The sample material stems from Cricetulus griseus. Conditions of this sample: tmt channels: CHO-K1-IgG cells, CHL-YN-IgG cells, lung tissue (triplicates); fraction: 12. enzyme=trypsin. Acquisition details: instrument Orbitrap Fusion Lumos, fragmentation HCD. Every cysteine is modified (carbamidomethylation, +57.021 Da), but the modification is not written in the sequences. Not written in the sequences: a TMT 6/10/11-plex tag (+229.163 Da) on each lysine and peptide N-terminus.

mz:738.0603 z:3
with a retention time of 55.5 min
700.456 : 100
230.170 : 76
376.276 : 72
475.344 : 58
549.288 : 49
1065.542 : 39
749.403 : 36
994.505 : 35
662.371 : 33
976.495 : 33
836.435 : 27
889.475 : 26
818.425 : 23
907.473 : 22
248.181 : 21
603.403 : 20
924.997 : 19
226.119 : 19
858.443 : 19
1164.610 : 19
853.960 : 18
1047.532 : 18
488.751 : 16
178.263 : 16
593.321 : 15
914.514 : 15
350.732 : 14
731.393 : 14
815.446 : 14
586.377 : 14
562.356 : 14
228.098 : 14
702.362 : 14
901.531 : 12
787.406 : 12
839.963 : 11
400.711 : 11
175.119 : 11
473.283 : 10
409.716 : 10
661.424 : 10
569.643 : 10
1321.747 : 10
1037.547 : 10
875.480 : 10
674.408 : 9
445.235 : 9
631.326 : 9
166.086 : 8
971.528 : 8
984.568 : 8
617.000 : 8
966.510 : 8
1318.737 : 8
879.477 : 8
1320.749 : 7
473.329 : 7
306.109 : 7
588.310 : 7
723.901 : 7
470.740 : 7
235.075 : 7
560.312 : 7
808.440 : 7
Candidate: FGDLSSASAVM(ox)SNPQVK (confidence 99%)
Modified residues: oxidation on M11
Chemical formula: C90[13C]8H160N22[15N]2O31S
Bond coverage: 13 of 16
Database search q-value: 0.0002
Residues the ladder does not order: F1-D3, S12-N13
Peak identities: y1 = 376.28, y2 = 475.34, y3 = 603.40, y4 = 700.46, y4++ = 350.73, y6 = 901.53, b3 = 549.29, b4 = 662.37, b5 = 749.40, b6 = 836.44, b7 = 907.47, b8 = 994.51, b9 = 1065.54, b10 = 1164.61, y3-NH3 = 586.38, y7-CH4SO = 984.57, b5-H2O = 731.39, b6-H2O = 818.43, b8-H2O = 976.50, b9-H2O = 1047.53, a6 = 808.44, a7 = 879.48, a8 = 966.51, a9 = 1037.55, int(PQ) = 226.12, int(M(ox)S) = 235.08, intact tag = 230.17